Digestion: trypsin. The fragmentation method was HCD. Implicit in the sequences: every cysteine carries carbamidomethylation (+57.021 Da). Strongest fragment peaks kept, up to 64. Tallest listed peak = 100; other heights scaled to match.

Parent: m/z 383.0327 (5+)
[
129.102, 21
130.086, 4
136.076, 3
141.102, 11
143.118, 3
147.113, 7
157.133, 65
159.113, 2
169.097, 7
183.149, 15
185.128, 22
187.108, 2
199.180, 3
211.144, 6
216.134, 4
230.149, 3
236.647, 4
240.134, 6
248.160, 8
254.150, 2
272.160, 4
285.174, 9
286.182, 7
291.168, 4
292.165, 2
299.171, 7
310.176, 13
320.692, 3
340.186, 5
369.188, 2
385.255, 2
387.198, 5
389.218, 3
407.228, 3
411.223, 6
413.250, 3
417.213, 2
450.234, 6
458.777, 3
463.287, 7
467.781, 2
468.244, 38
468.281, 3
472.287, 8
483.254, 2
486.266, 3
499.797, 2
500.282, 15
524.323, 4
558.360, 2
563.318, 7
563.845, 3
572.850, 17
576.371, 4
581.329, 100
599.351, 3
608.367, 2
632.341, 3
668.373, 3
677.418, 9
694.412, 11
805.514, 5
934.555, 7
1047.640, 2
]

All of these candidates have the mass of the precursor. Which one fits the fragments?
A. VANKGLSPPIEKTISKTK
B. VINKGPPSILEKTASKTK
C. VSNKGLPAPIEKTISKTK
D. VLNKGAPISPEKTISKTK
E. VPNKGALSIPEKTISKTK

Option C. Counting the matched b and y ions gives 13 for A, 3 for B, 15 for C, 9 for D and 10 for E.

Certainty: 0.99
Fragment annotation:
y1-H2O 129.102
y1-NH3 130.086
y1 147.113
a2 159.113
b2-H2O 169.097
b2 187.108
y2-H2O 230.149
y2 248.160
int(PIE) 340.186
int(SNKG) 387.198
int(APIE) 411.223
int(NKGL) 413.250
y8-H2O^2+ 458.777
y4 463.287
y8^2+ 467.781
int(PIEK) 468.281
b5 486.266
y9^2+ 524.323
y5-H2O 558.360
y10-H2O^2+ 563.845
y10^2+ 572.850
y5 576.371
b6 599.351
y11^2+ 608.367
y6 677.418
y7 805.514
y8 934.555
y9 1047.640